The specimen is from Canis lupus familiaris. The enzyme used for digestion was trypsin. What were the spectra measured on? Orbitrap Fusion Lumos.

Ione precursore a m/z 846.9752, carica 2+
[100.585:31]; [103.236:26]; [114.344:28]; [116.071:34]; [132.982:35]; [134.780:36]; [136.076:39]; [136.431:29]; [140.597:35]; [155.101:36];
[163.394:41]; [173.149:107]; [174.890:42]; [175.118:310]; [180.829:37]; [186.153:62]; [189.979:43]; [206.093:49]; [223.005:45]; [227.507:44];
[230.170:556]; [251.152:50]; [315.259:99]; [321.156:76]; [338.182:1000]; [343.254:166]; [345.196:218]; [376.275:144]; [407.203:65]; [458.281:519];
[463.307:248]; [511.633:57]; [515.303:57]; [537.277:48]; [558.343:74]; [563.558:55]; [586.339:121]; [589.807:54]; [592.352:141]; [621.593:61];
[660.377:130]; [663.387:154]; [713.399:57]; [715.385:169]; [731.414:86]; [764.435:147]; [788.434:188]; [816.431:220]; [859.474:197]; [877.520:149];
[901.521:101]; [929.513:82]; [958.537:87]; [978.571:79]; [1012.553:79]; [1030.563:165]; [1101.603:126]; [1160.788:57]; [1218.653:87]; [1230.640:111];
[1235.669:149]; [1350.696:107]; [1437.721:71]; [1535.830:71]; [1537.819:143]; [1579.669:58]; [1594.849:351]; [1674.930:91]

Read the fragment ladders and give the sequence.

For the precursor at m/z 846.9752 in charge state 2+, the neutral mass is 1691.936 Da.

For the y series, read from the C-terminus and start from water plus a proton (19.018):
y1 376.275: +357.257 = K(+229.16)
y2 463.307: +87.032 = S
y3 592.352: +129.045 = E
y4 663.387: +71.035 = A
y5 764.435: +101.048 = T
y6 877.520: +113.085 = L/I
y7 978.571: +101.051 = T
y9 1235.669: +257.098 = perhaps A + W, or E + Q (order unknown)
y10 1350.696: +115.027 = D
Whole peptide (MH+) minus the last y ion: 342.25 = L/I with the terminal +229.16

b ions in order from the N-terminus, measured from a proton (1.007):
b1 343.254: +342.247 = L/I with the terminal +229.16
b2 458.281: +115.027 = D
b3 586.339: +128.058 = Q
b4 715.385: +129.046 = E
b5 816.431: +101.046 = T
b6 929.513: +113.082 = L/I
b7 1030.563: +101.050 = T
b8 1101.603: +71.040 = A
b9 1230.640: +129.037 = E
MH+ less water exceeds the last b ion by 444.29, corresponding to perhaps K(+229.16) + S (order unknown)

Matched to [+229.1629]-LDQETLTAESK[+229.1629], 1691.935 Da calc. Note that the steps do not separate L from I.

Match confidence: very high
What each peak is: [(376.275, "y1 +K[+229.1629]"), (463.307, "y2 +S"), (592.352, "y3 +E"), (663.387, "y4 +A"), (764.435, "y5 +T"), (877.520, "y6 +L"), (978.571, "y7 +T"), (1235.669, "y9 +QE"), (1350.696, "y10 +D"), (343.254, "b1 +[+229.1629]-L"), (458.281, "b2 +D"), (586.339, "b3 +Q"), (715.385, "b4 +E"), (816.431, "b5 +T"), (929.513, "b6 +L"), (1030.563, "b7 +T"), (1101.603, "b8 +A"), (1230.640, "b9 +E"), (1218.653, "y9-NH3"), (1012.553, "b7-H2O"), (315.259, "a1"), (558.343, "a3"), (788.434, "a5"), (901.521, "a6"), (230.170, "whole tag")]